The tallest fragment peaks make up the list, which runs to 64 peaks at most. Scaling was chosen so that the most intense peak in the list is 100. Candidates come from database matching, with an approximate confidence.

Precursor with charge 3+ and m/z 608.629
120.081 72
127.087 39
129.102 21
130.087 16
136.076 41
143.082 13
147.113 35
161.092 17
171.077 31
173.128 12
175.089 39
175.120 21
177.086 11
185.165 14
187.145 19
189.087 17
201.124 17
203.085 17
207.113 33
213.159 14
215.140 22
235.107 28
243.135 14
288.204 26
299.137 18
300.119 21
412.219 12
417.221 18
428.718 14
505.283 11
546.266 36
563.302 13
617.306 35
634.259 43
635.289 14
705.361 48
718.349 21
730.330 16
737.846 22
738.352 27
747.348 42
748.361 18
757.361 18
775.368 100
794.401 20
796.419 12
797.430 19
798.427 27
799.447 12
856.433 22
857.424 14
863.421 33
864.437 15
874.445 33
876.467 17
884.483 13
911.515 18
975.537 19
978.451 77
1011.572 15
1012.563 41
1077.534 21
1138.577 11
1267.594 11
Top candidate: MGFPSNIVDSAAENMIK
Est. probability: 0.90
Next best: n/a
Modifications: none; Monoisotopic mass: 1822.8594 Da; Matched intensity: 32%; Cleavages seen: 7 of 16; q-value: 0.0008; Observed mass: 1822.865 Da
Ions assigned: 978.451 -> y9, 120.081 -> immonium F, 705.361 -> y6, 634.259 -> b6, 747.348 -> b7, 147.113 -> y1, 617.306 -> y5-NH3, 863.421 -> y8, 129.102 -> y1-H2O, 1077.534 -> y10, 299.137 -> internal-PSN, 130.087 -> y1-NH3, 730.330 -> b7-NH3, 412.219 -> internal-PSNI, 505.283 -> y4

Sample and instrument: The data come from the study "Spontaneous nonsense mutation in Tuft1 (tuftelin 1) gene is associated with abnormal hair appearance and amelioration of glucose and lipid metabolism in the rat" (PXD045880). Source species: Rattus norvegicus. The sample: strain: BXH6 recombinant inbred; material: liver; genotype: Tuft1 nonsense mutant. Proteins were digested with trypsin. Acquired on Orbitrap Exploris 480 with HCD.